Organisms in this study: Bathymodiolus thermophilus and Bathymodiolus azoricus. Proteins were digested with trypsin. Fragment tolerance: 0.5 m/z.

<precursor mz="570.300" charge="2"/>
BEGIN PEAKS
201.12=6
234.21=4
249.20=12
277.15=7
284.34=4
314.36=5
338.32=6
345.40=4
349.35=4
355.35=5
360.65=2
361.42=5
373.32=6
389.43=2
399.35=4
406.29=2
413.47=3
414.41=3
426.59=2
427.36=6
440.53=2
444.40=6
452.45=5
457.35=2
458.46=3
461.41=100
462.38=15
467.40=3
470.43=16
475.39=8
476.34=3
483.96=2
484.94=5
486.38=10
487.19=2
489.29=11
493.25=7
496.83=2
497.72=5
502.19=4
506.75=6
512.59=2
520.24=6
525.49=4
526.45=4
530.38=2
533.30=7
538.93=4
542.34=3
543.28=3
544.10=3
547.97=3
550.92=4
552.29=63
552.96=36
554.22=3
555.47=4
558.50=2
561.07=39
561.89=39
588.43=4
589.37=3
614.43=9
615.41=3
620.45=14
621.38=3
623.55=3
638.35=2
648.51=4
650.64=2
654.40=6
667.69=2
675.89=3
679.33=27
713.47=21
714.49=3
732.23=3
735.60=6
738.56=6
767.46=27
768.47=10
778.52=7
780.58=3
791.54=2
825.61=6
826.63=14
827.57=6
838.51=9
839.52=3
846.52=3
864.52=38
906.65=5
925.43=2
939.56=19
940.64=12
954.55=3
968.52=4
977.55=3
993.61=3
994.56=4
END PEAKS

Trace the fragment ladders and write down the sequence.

The 2+ precursor ion, m/z 570.300, has neutral mass 1138.585 Da.

y ladder, starting at 19.018 for water plus a proton, read from the C-terminus:
y2 234.21: +215.19 = a gap that could be K/Q + S, or N + T
y? 533.30: +299.09 = a gap that could be L/I + W
y? 620.45: +87.15 = S
y? 767.46: +147.01 = F
y? 838.51: +71.05 = A
y? 939.56: +101.05 = T
End of the y ladder to MH+: 200.03 = a gap that could be A + E, or C + P, or L/I + S, or T + V

In the b series, reading runs from the N-terminus and begins at a proton (1.007):
b2 201.12: +200.11 = a gap that could be A + E, or C + P, or L/I + S, or T + V
b4 373.32: +172.20 = a gap that could be A + T, or D + G
b? 791.54: +418.22 = residues left unassigned
b? 993.61: +202.07 = a gap that could be A + M, or C + V, or D + S, or T + T
Spacing between the final b ion and MH+ minus water: 127.97 = K/Q

b 791.54 plus y 533.30 differs from the neutral mass plus two protons by 184.24 = a gap that could be A + L/I, or P + S
b 791.54 plus y 234.21 differs from the neutral mass plus two protons by 114.85 = D
b 993.61 plus y 234.21 differs from the neutral mass plus two protons by 87.22 = S

Putting the steps together: <gap 200.11>TAFS<gap 184.24>DS(K/Q). This is not a full sequence.

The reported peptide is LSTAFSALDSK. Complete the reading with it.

200.11 Da is LS, whose residues add up to 200.116.
184.24 Da is AL, whose residues add up to 184.121.
Total: 1138.587 Da calculated, 1138.585 Da from the precursor.

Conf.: 99%
Fragment ions:
ion	m/z
y9-H2O^2+	461.41
p-H2O^2+	561.07
y7	767.46
y9	939.56
y9^2+	470.43
y6	620.45
y9 isotope	940.64
y7 isotope	768.47
y8	838.51
y5	533.30
b2	201.12
b4	373.32
b4-H2O	355.35
y2	234.21
y6 isotope	621.38
b10	993.61
y8 isotope	839.52
b8	791.54